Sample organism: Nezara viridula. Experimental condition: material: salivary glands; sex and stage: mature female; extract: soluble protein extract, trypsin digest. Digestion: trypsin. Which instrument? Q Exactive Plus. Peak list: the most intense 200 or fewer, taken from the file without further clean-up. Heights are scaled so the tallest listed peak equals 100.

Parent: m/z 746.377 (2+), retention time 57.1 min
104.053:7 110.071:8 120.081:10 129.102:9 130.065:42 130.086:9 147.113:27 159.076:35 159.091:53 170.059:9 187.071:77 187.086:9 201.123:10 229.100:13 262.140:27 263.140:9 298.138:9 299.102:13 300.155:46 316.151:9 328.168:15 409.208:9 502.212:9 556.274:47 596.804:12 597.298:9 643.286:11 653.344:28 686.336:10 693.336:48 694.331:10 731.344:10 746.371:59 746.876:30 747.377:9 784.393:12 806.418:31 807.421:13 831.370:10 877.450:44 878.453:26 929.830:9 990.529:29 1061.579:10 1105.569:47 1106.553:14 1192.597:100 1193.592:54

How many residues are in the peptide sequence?
The peptide is 13 residues long.

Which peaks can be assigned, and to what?
y1+ +K at 147.113; y2+ +D at 262.140; y3+ +F at 409.208; y4+ +F at 556.274; y5+ +H at 693.336; y6+ +I at 806.418; y7+ +A at 877.450; y8+ +L at 990.529; y9+ +D at 1105.569; y10+ +S at 1192.597; y10++ at 596.804; y11++ +L at 653.344; b2+ +DA at 187.071; b3+ +L at 300.155; b5+ +SD at 502.212; b7+ +LA at 686.336; y1-H2O+ at 129.102; y1-NH3+ at 130.086; a2+ at 159.076; p++ at 746.371; internal-LS at 201.123; internal-LSD-H2O at 298.138; internal-LSD at 316.151; imm. H at 110.071; imm. F at 120.081; p++ iso1 at 746.876; p++ iso2 at 747.377; y6+ iso1 at 807.421; y7+ iso1 at 878.453; y10+ iso1 at 1193.592

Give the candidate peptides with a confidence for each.
DALSDLAIHFFDK
Probability correct: 99%